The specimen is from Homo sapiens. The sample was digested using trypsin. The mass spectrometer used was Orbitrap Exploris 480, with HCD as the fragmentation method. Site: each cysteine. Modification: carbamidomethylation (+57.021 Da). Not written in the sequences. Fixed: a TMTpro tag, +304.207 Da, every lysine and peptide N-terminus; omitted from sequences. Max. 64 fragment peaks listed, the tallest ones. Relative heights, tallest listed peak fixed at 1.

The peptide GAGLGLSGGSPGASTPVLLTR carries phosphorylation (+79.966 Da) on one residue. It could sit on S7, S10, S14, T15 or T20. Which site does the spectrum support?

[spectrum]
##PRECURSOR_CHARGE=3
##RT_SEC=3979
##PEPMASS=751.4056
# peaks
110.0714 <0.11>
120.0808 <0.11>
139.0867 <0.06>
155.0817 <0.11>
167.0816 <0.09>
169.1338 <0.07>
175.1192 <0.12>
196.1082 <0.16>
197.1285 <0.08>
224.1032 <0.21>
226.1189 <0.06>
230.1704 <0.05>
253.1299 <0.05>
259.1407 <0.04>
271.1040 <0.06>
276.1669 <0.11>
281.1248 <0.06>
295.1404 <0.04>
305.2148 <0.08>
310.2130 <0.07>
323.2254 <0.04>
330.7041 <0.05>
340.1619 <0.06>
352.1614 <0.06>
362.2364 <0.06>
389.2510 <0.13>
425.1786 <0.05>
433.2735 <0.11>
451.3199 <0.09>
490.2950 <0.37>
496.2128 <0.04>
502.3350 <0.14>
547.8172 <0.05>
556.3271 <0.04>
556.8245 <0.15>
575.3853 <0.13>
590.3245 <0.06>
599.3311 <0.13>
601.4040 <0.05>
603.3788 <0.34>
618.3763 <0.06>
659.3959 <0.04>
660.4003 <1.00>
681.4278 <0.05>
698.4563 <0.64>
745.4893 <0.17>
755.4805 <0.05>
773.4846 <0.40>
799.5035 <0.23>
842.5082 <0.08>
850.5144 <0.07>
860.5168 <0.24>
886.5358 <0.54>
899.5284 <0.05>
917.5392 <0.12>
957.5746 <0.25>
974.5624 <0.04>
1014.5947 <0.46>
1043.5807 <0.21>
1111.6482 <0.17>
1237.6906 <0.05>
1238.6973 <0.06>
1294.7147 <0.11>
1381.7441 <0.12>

Site: S10. Peptide: GAGLGLSGGS[+79.9663]PGASTPVLLTR. Evidence: b7 at 860.5168, b8 at 917.5392 and b9 at 974.5624. Fits S10. Does not fit S7. Take y8 at 886.5358, y9 at 957.5746 and y10 at 1014.5947: this evidence fits S10 and not S14. The evidence from y8 at 886.5358, y9 at 957.5746 and y10 at 1014.5947 fits S10 and not T15.

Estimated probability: 0.99
Explained peaks: 155.0817 is int PG, 169.1338 is int PV-CO, 175.1192 is y1, 197.1285 is int PV, 226.1189 is int PGA, 259.1407 is y2-NH3, 276.1669 is y2, 305.2148 is cleaved tag, 310.2130 is int PVL, 362.2364 is b1, 389.2510 is y3, 433.2735 is b2, 490.2950 is b3, 502.3350 is y4, 547.8172 is y11-NH3²⁺, 556.3271 is y11²⁺, 575.3853 is a4, 601.4040 is y5, 603.3788 is b4, 660.4003 is b5, 681.4278 is y6-NH3, 698.4563 is y6, 745.4893 is a6, 755.4805 is b6-H2O, 773.4846 is b6, 799.5035 is y7, 842.5082 is b7-H2O, 860.5168 is b7, 886.5358 is y8, 899.5284 is b8-H2O, 917.5392 is b8, 957.5746 is y9, 974.5624 is b9, 1014.5947 is y10, 1043.5807 is b10-H3PO4, 1111.6482 is y11, 1237.6906 is y13-H3PO4, 1238.6973 is y13-H3PO4+i, 1294.7147 is y14-H3PO4, 1381.7441 is y15-H3PO4